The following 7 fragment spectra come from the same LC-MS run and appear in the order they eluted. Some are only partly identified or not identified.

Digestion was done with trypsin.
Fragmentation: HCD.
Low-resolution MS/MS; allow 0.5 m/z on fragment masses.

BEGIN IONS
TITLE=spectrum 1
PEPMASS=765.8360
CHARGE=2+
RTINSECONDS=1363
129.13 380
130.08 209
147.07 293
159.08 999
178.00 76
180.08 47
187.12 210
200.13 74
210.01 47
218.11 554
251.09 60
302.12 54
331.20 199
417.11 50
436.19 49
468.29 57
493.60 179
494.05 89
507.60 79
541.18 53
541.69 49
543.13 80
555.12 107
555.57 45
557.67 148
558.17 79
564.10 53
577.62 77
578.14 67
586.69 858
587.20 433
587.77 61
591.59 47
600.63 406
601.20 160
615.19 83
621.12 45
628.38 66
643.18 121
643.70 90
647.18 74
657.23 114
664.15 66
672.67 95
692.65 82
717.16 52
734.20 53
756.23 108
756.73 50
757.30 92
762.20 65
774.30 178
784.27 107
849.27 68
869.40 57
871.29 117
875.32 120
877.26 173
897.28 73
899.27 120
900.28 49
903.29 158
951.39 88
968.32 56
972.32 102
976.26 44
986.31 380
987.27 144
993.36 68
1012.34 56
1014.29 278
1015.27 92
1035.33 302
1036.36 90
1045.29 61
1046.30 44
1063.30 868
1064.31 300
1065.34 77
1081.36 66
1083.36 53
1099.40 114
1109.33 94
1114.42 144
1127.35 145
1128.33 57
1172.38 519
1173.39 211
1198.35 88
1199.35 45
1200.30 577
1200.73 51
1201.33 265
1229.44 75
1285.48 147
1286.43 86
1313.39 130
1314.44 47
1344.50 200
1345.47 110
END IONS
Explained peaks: 147.07 = y1 +K | 218.11 = y2 +A | 331.20 = y3 +L | 468.29 = y4 +H | 628.38 = y5 +C[Carbamidomethyl] | 951.39 = y7 +H[Carbamidomethyl]E | 1114.42 = y8 +Y | 557.67 = y8²⁺ | 1229.44 = y9 +D | 615.19 = y9²⁺ | 1344.50 = y10 +D | 672.67 = y10²⁺ | 187.12 = b2 +SV | 302.12 = b3 +D | 417.11 = b4 +D | 774.30 = b6 +YH[Carbamidomethyl] | 903.29 = b7 +E | 1063.30 = b8 +C[Carbamidomethyl] | 1200.30 = b9 +H | 600.63 = b9²⁺ | 1313.39 = b10 +L | 657.23 = b10²⁺ | 129.13 = y1-H2O | 200.13 = y2-H2O | 756.23 = b6-H2O | 1045.29 = b8-H2O | 159.08 = a2 | 875.32 = a7 | 1285.48 = a10 | 1046.30 = b8-H2O iso1 | 1064.31 = b8 iso1 | 1314.44 = b10 iso1 | 1345.47 = y10 iso1
Putative peptide: SVDDYH[Carbamidomethyl]EC[Carbamidomethyl]HLAK - 75% / other - 25%

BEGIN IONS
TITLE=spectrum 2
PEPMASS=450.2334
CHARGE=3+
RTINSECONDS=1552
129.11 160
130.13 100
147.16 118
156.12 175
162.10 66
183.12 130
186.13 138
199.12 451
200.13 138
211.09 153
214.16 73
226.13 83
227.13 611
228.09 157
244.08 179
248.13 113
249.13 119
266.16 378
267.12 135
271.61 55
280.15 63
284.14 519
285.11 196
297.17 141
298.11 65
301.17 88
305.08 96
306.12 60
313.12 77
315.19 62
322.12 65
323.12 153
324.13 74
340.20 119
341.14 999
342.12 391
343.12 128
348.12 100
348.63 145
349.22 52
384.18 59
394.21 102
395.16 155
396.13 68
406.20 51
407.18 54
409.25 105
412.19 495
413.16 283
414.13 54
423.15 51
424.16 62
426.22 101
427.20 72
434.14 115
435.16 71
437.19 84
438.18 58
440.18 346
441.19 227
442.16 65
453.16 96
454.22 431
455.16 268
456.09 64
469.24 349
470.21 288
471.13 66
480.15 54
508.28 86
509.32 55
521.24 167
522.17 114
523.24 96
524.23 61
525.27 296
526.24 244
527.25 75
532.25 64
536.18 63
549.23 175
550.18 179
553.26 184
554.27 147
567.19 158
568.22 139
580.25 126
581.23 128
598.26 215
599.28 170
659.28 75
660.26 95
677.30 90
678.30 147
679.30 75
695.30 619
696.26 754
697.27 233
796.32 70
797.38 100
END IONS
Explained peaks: 147.16 = y1 +K | 284.14 = y2 +H | 412.19 = y3 +Q | 469.24 = y4 +G | 598.26 = y5 +E | 695.30 = y6 +P | 348.12 = y6²⁺ | 796.32 = y7 +T | 211.09 = b2 +LP | 340.20 = b3 +E | 454.22 = b4 +N | 553.26 = b5 +V | 129.11 = y1-H2O | 394.21 = y3-H2O | 395.16 = y3-NH3 | 580.25 = y5-H2O | 581.23 = y5-NH3 | 322.12 = b3-H2O | 437.19 = b4-NH3 | 183.12 = a2 | 426.22 = a4 | 266.16 = y2-H2O or y7³⁺
Putative peptide: LPENVTPEGQHK - 99%

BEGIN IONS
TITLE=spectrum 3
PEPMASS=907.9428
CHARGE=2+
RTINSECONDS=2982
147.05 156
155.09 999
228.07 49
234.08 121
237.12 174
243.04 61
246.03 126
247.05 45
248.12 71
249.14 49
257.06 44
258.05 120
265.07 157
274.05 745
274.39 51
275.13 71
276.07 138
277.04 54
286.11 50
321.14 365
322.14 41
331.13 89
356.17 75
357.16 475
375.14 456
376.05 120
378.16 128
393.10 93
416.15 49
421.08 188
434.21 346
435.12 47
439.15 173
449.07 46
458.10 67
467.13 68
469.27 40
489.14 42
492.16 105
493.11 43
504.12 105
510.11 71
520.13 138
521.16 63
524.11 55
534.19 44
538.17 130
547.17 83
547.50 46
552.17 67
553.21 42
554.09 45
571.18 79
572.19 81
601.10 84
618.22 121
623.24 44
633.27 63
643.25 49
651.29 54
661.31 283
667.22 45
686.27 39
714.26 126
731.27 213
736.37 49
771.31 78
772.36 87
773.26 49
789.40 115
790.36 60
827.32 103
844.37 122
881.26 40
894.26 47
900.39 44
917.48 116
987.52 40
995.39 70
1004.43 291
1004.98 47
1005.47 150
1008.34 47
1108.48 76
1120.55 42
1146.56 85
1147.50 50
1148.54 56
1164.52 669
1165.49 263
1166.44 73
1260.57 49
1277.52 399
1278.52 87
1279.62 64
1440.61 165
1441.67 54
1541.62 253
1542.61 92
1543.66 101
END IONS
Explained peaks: 147.05 = y1 +K | 234.08 = y2 +S | 321.14 = y3 +S | 434.21 = y4 +L | 547.17 = y5 +I | 661.31 = y6 +N | 789.40 = y7 +Q | 917.48 = y8 +Q | 1004.43 = y9 +S | 1164.52 = y10 +C[Carbamidomethyl] | 1277.52 = y11 +I | 1440.61 = y12 +Y | 1541.62 = y13 +T | 274.05 = b2 +[Carbamyl]-VM | 375.14 = b3 +T | 538.17 = b4 +Y | 651.29 = b5 +I | 416.15 = y4-H2O | 643.25 = y6-H2O | 772.36 = y7-NH3 | 900.39 = y8-NH3 | 987.52 = y9-NH3 | 1146.56 = y10-H2O | 1260.57 = y11-NH3 | 257.06 = b2-NH3 | 357.16 = b3-H2O | 520.13 = b4-H2O | 633.27 = b5-H2O | 1008.34 = b8-H2O | 246.03 = a2 | 510.11 = a4 | 623.24 = a5 | 376.05 = b3 iso1 | 435.12 = y4 iso1 | 773.26 = y7-NH3 iso1 | 790.36 = y7 iso1 | 1165.49 = y10 iso1 | 1278.52 = y11 iso1 | 1441.67 = y12 iso1 | 1542.61 = y13 iso1
Putative peptide: [Carbamyl]-VMTYIC[Carbamidomethyl]SQQNILSSK - 65% / other - 35%

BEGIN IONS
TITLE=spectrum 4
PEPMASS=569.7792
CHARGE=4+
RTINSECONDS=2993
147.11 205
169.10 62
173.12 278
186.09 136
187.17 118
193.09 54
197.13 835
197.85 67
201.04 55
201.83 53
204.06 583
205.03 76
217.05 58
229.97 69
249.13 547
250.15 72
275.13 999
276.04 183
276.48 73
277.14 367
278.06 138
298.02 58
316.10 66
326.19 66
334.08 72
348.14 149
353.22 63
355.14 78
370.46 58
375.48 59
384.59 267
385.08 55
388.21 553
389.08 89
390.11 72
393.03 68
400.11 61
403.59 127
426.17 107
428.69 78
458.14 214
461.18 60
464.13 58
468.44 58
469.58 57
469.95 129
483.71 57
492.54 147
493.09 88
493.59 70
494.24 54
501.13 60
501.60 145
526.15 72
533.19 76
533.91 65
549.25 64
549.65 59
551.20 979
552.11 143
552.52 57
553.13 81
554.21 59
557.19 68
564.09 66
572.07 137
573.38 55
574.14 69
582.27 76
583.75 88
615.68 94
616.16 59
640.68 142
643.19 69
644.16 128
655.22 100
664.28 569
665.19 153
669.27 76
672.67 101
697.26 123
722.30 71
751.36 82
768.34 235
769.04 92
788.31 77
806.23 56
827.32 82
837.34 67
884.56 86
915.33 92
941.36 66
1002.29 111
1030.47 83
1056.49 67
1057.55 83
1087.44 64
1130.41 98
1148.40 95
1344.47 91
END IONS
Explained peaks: 147.11 = y1 +K | 204.06 = y2 +G | 275.13 = y3 +A | 388.21 = y4 +I | 551.20 = y5 +Y | 664.28 = y6 +L | 827.32 = y7 +Y | 884.56 = y8 +G | 941.36 = y9 +G | 1056.49 = y10 +D | 672.67 = y19³⁺ | 697.26 = b13²⁺ | 186.09 = y2-H2O | 557.19 = b5-H2O | 552.11 = y5 iso1 | 665.19 = y6 iso1
Putative peptide: IM[Oxidation]KGEADAM[Carbamidomethyl]SLDGGYLYIAGK - 30% / [Carbamidomethyl]-IM[Oxidation]KGEADAMSLDGGYLYIAGK - 20% / IM[Oxidation]KGEAD[Carbamidomethyl]AMSLDGGYLYIAGK - 10% / other - 40%
Too few site-determining ions to place the modification firmly.

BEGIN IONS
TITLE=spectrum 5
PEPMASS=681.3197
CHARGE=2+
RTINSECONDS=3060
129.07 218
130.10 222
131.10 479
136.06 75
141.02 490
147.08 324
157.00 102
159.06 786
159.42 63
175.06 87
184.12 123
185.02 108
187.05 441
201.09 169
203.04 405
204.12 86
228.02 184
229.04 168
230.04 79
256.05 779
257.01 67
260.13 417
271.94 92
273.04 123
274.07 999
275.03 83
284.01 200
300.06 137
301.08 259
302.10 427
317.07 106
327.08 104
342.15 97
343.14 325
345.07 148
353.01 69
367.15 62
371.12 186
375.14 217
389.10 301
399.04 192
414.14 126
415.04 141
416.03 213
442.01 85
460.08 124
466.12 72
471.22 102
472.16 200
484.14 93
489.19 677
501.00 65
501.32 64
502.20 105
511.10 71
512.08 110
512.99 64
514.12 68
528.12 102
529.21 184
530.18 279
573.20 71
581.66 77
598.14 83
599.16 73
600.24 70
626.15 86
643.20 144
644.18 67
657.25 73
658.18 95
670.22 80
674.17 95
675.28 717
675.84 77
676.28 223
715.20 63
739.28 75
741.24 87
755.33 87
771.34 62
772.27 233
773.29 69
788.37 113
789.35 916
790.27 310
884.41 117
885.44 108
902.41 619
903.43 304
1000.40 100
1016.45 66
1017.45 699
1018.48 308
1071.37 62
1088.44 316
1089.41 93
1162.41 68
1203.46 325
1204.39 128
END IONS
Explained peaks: 147.08 = y1 +K | 260.13 = y2 +L | 375.14 = y3 +N[Deamidated] | 489.19 = y4 +N | 675.28 = y5 +W | 789.35 = y6 +N | 902.41 = y7 +L | 1017.45 = y8 +D | 1088.44 = y9 +A | 1203.46 = y10 +D | 274.07 = b3 +ASD | 345.07 = b4 +A | 460.08 = b5 +D | 573.20 = b6 +L | 129.07 = y1-H2O | 471.22 = y4-H2O | 472.16 = y4-NH3 | 657.25 = y5-H2O | 771.34 = y6-H2O | 772.27 = y6-NH3 | 1000.40 = y8-NH3 | 1071.37 = y9-NH3 | 141.02 = b2-H2O | 256.05 = b3-H2O | 327.08 = b4-H2O | 442.01 = b5-H2O | 670.22 = b7-NH3 | 131.10 = a2 | 317.07 = a4 | 773.29 = y6-NH3 iso1 | 790.27 = y6 iso1 | 903.43 = y7 iso1 | 1018.48 = y8 iso1 | 1089.41 = y9 iso1 | 1204.39 = y10 iso1
Putative peptide: ASDADLNWNN[Deamidated]LK - 98%

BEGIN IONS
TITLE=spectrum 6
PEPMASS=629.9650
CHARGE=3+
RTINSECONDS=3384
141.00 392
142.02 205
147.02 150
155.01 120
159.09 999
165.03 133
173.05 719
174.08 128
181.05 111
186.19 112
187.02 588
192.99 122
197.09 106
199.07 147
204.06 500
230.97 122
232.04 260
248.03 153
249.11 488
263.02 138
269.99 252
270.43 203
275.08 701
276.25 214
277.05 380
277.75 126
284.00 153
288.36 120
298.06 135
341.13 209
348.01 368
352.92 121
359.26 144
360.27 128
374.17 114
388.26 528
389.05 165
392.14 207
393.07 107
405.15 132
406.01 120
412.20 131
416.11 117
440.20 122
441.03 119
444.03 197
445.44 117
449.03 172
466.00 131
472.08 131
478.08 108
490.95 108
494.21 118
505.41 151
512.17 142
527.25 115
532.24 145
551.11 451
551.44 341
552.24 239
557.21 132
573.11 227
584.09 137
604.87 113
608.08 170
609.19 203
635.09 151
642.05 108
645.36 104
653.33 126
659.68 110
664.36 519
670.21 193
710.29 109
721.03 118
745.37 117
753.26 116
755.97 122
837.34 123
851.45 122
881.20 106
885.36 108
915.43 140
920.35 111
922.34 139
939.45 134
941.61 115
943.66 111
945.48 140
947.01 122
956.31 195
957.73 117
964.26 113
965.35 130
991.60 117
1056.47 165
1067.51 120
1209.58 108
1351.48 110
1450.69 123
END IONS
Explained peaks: 147.02 = y1 +K | 204.06 = y2 +G | 275.08 = y3 +A | 388.26 = y4 +I | 551.11 = y5 +Y | 664.36 = y6 +L | 1056.47 = y10 | 851.45 = y16²⁺ | 187.02 = b2 +GE | 444.03 = b5 +ADA | 159.09 = a2 | 416.11 = a5
Putative peptide: GEADAM[Carbamidomethyl]SLDGGYLYIAGK - 45% / GEADAMSLD[Carbamidomethyl]GGYLYIAGK - 15% / other - 40%
Too few site-determining ions to place the modification firmly.

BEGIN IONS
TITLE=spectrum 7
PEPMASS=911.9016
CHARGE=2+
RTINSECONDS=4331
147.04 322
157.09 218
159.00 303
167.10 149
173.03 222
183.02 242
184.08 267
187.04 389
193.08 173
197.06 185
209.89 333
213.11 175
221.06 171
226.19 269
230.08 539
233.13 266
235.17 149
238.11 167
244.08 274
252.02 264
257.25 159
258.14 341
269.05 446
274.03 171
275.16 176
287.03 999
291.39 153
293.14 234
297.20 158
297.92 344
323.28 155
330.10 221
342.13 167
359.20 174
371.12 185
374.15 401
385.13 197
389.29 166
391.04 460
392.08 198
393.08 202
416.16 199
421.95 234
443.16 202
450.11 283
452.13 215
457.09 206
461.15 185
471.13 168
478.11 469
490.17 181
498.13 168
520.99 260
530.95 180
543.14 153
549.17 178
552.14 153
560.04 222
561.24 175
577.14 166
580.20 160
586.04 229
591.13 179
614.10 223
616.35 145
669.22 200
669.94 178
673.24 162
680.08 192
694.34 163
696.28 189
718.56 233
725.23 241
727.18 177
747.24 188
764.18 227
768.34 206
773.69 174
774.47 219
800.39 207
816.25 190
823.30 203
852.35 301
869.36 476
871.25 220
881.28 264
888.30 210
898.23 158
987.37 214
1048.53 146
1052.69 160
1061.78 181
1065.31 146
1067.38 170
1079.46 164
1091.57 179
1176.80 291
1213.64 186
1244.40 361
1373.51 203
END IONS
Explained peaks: 147.04 = y1 +K | 275.16 = y2 +Q | 374.15 = y3 +V | 461.15 = y4 +S | 869.36 = y7 +C[Carbamidomethyl]FT | 549.17 = y9²⁺ +DI | 1244.40 = y10 +F | 1373.51 = y11 +E | 159.00 = b1 +[Carbamyl]-D | 230.08 = b2 +A | 287.03 = b3 +G | 450.11 = b4 +Y | 443.16 = y4-H2O | 852.35 = y7-NH3 | 1079.46 = y9-H2O | 269.05 = b3-H2O | 823.30 = b7-H2O
Putative peptide: [Carbamyl]-DAGYEFDIC[Carbamidomethyl]FTSVQK - 85% / other - 15%